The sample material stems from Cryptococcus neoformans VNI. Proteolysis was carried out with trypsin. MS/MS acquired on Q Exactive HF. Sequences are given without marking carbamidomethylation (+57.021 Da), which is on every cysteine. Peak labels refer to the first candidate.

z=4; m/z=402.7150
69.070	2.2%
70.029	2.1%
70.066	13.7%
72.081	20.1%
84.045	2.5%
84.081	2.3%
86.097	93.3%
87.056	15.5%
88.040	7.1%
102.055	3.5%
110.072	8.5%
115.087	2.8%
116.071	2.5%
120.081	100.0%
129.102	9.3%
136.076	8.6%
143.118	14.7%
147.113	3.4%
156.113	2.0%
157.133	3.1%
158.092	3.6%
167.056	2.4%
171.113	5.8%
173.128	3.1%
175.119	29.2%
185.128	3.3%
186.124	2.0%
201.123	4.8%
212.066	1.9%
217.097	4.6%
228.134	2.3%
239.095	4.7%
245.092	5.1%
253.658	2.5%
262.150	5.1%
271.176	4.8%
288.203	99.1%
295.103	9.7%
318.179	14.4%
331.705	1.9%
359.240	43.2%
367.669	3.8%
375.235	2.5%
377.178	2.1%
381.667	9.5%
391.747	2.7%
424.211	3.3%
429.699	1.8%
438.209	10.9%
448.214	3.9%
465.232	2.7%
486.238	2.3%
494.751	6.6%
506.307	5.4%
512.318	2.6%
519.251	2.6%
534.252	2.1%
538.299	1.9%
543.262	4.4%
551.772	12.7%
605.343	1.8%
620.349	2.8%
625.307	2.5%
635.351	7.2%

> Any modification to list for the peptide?
No modifications to list.

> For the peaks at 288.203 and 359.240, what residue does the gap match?
For a gap of 71.037, the match is alanine (A), with residue mass 71.037.

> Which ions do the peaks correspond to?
[(86.097, "imm(L/I)"), (87.056, "a(1)"), (110.072, "imm(H)"), (120.081, "imm(F)"), (157.133, "int(AL-CO)"), (158.092, "y(1)-NH3"), (175.119, "y(1)"), (185.128, "int(AL)"), (212.066, "b(2)-NH3"), (228.134, "int(LN)"), (253.658, "y(4) 2+"), (271.176, "y(2)-NH3"), (288.203, "y(2)"), (359.240, "y(3)"), (381.667, "b(7) 2+"), (429.699, "b(8)-NH3 2+"), (438.209, "b(8) 2+"), (486.238, "b(9)-NH3 2+"), (494.751, "b(9) 2+"), (506.307, "y(4)"), (543.262, "b(10)-NH3 2+"), (551.772, "b(10) 2+"), (620.349, "y(5)"), (625.307, "b(11) 2+")]

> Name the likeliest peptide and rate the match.
NNHTGTHILNFALR - 0.99